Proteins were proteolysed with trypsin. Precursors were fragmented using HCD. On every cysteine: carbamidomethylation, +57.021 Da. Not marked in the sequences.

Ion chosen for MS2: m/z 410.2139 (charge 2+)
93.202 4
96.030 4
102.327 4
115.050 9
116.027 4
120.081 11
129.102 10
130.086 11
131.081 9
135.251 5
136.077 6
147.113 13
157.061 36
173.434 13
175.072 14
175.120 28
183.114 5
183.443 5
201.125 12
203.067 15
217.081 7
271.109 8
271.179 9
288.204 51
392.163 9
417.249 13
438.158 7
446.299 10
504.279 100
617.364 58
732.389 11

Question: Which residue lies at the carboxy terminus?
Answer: R = arginine.

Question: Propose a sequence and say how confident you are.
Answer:
  SDLSELR [98%]

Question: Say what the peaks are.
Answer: 175.072 -> a2, 175.120 -> y1, 183.114 -> int LS-H2O, 201.125 -> int LS, 203.067 -> b2, 217.081 -> int SE, 271.179 -> y2-NH3, 288.204 -> y2, 417.249 -> y3, 504.279 -> y4, 617.364 -> y5, 732.389 -> y6

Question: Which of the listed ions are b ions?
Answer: b2.

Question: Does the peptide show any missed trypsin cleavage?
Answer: There are none.

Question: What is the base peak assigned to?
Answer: m/z 504.279 is identified as y4, representing the last 4 residues (SELR), charge 1+.